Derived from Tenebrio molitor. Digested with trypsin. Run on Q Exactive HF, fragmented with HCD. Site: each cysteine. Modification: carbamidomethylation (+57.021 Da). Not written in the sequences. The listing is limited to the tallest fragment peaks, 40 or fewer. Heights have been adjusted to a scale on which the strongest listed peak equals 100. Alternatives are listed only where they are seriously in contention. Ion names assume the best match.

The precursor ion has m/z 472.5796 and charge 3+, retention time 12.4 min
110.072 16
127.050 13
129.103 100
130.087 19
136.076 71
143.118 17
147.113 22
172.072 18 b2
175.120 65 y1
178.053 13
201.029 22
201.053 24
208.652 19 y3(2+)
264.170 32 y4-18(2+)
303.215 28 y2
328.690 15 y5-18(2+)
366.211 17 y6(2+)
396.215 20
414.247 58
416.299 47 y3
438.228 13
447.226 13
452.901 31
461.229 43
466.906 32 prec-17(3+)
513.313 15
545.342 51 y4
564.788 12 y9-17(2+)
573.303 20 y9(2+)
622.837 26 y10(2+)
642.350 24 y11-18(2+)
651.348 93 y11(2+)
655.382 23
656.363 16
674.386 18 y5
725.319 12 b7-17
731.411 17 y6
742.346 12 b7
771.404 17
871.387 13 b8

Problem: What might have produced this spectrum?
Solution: NGVREEGEELKR
Est. probability: 0.99